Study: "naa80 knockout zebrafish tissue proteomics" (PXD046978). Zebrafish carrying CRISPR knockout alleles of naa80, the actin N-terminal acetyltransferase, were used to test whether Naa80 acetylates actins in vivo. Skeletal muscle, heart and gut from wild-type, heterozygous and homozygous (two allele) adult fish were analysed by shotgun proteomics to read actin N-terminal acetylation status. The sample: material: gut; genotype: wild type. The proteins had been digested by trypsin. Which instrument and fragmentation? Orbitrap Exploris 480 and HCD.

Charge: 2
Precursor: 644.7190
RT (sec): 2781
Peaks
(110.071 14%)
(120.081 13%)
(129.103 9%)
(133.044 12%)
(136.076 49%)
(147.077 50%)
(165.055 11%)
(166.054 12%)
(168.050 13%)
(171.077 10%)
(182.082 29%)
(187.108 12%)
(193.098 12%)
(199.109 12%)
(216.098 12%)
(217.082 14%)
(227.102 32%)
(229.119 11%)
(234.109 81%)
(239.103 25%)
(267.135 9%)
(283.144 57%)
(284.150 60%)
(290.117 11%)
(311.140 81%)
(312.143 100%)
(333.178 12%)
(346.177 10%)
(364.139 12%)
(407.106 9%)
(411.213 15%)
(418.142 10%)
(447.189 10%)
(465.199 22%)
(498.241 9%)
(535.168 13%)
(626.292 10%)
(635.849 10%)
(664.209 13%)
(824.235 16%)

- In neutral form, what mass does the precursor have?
  With 1.00728 as the proton mass, (m/z − 1.00728) × 2 = 1287.423 Da.

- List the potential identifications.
  MDC(+57.02)QEC(+57.02)PEGY
Confidence: 99%

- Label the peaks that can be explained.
  133.044	imm. C(cam)
136.076	imm. Y
182.082	y(1)
239.103	y(2)
407.106	b(3)
418.142	int(C(+57.02)QE)
447.189	y(4)-H2O
465.199	y(4)
535.168	b(4)
664.209	b(5)
824.235	b(6)

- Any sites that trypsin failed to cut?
  None were missed.

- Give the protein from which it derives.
  Filamin-C isoform X1 (flncb, A0AC58J9J5), residues 2599 to 2608; it is shared, with other genes numbering 1.

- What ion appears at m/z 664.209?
  The ion b(5) gives the peak at m/z 664.209; it corresponds to the first 5 residues (MDCQE), charge 1+.

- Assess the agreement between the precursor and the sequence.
  A theoretical m/z of 644.7176 puts the error at +2.2 ppm.